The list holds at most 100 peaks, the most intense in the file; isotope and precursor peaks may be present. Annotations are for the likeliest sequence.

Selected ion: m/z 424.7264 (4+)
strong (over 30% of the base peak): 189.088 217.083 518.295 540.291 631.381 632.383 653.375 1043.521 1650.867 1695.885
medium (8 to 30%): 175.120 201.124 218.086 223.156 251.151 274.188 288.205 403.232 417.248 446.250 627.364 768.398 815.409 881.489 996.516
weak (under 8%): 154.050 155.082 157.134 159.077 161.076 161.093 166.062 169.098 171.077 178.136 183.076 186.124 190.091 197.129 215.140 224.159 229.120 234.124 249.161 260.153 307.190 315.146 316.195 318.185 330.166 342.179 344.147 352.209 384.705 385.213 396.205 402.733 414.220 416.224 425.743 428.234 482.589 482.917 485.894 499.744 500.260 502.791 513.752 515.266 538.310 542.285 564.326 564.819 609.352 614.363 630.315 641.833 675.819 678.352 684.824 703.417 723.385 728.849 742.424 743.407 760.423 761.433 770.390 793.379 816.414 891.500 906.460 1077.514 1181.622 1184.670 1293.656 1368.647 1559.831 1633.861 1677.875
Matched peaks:
m/z 175.120: y(1)
m/z 223.156: a(2)
m/z 224.159: a(2) iso1
m/z 251.151: b(2)
m/z 274.188: y(2)
m/z 318.185: y(5)-H2O²⁺
m/z 342.179: b(5)-NH3²⁺
m/z 344.147: internal-DID
m/z 384.705: y(6)²⁺
m/z 396.205: b(3)-H2O
m/z 403.232: y(3)
m/z 414.220: b(3)
m/z 428.234: y(10)³⁺
m/z 482.589: y(11)³⁺
m/z 513.752: b(8)-NH3²⁺
m/z 515.266: b(4)
m/z 540.291: y(4)
m/z 653.375: y(5)
m/z 768.398: y(6)
m/z 815.409: b(6)
m/z 816.414: b(6) iso1
m/z 881.489: y(7)
m/z 996.516: y(8)
m/z 1043.521: b(8)
m/z 1181.622: y(9)
m/z 1293.656: b(10)
m/z 1695.885: p
Possible sequences:
#1 HLYTK[+57.0215]DIDIHEVR, 90%
Chemical formula: C75H118N22O23
Calculated monoisotopic mass: 1694.8740 Da
Matched intensity: 47%
Cleavages seen: 11 of 12
Protein match: Heterogeneous nuclear ribonucleoprotein U (HNRNPU, Q00839)
Protein positions: 348-360
Organism: Homo sapiens
Measured neutral mass: 1694.876 Da

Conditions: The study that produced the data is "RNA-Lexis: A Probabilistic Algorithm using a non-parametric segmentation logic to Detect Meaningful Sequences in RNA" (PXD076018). Sample source (organism): Homo sapiens. The proteins had been digested by trypsin. Data were collected on Orbitrap Exploris 480. Peaks come from MaxQuant's processed lists, in which most multiply charged fragments are given as 1+.